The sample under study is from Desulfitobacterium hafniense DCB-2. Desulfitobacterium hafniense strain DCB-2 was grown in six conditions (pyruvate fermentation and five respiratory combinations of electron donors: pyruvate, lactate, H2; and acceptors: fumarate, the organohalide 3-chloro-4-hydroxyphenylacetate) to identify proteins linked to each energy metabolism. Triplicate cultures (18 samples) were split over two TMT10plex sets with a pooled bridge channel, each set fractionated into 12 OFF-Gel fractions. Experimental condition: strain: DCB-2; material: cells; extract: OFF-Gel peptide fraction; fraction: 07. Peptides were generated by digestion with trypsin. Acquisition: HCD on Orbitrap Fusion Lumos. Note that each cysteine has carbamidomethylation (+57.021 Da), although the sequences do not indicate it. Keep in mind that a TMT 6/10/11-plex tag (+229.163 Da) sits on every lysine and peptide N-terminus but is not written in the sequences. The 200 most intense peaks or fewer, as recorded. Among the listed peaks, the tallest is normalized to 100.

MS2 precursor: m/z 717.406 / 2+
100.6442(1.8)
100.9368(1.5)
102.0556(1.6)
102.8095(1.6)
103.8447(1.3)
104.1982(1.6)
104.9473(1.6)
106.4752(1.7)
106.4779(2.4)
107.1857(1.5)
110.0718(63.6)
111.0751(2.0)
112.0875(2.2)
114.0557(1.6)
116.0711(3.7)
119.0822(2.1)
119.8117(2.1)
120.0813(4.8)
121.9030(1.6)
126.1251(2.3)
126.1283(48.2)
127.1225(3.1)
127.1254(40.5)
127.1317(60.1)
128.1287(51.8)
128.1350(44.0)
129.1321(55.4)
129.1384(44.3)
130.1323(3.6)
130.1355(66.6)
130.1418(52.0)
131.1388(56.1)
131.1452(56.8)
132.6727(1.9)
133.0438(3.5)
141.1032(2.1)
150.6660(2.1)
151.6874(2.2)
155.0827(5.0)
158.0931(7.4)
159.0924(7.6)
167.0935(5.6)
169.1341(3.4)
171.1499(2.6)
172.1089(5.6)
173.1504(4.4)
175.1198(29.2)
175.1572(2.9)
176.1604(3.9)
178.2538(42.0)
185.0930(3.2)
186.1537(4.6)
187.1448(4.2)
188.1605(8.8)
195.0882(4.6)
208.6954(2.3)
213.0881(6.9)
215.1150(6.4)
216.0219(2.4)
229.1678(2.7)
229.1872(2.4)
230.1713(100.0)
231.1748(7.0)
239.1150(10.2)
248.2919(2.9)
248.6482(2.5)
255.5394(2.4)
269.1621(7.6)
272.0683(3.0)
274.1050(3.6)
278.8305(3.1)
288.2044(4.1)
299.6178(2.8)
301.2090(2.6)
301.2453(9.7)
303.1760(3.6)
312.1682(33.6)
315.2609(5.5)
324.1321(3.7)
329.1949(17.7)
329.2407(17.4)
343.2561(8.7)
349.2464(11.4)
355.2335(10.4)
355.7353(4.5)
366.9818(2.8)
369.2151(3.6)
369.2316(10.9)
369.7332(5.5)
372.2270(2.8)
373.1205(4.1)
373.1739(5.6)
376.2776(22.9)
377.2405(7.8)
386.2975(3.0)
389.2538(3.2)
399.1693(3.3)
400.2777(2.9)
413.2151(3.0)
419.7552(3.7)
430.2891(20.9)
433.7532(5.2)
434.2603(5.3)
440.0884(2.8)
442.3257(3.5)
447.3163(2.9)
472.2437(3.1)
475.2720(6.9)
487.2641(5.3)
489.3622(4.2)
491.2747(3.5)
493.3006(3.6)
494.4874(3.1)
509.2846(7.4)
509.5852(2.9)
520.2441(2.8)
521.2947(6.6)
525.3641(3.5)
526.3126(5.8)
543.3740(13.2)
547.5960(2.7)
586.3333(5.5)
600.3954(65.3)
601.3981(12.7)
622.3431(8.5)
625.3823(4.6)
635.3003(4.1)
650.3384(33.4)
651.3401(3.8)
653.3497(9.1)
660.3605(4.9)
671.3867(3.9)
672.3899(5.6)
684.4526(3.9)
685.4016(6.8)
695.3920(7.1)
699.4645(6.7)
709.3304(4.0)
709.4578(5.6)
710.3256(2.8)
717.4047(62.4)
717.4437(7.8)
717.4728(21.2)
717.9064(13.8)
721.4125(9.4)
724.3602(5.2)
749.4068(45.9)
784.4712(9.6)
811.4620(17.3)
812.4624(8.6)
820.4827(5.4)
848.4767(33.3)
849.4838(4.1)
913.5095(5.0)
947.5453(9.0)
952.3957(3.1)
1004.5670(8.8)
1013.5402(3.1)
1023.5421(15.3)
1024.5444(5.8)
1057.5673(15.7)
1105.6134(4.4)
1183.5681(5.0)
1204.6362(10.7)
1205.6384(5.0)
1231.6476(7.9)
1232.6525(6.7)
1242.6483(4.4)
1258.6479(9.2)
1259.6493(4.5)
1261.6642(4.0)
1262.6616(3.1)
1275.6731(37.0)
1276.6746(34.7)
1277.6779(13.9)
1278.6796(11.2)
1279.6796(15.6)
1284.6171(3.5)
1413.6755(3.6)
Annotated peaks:
- 175.1198: y1
- 329.1949: y3
- 487.2641: y5
- 586.3333: y6
- 685.4016: y7
- 784.4712: y8
- 913.5095: y9
- 1057.5673: y11
- 377.2405: b1
- 434.2603: b2
- 521.2947: b3
- 650.3384: b4
- 749.4068: b5
- 848.4767: b6
- 947.5453: b7
- 1004.5670: b8
- 1105.6134: b9
- 158.0931: y1-17
- 215.1150: y2-17
- 312.1682: y3-17
- 413.2151: y4-17
- 349.2464: a1
- 493.3006: a3
- 622.3431: a4
- 721.4125: a5
- 820.4827: a6
- 717.4047: precursor(2+)
- 274.1050: GSQ[Deamidated] internal
- 355.2335: VVVG internal
- 373.1739: GSQ[Deamidated]V internal
- 112.0875: Imm-R-17
- 120.0813: Imm-F
- 230.1713: tag ion
- 126.1251: reporter ion
- 126.1283: reporter ion
- 127.1225: reporter ion
- 127.1254: reporter ion
- 127.1317: reporter ion
- 128.1287: reporter ion
- 128.1350: reporter ion
- 129.1321: reporter ion
- 129.1384: reporter ion
- 130.1323: reporter ion
- 130.1355: reporter ion
- 130.1418: reporter ion
- 131.1388: reporter ion
- 131.1452: reporter ion
- 231.1748: tag ion iso1
- 651.3401: b4 iso1
- 717.9064: precursor(2+) iso1
- 849.4838: b6 iso1
Top hit: FGSQ[Deamidated]VVVGTPGR
How sure: near certain, 99%
Backbone bonds with an ion: 10 of 11; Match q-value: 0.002; Source protein: ATP-dependent RNA helicase CshA (Dhaf_3118, B8G080); Protein positions: 124-135; Residues whose order the peaks leave open: P10-G11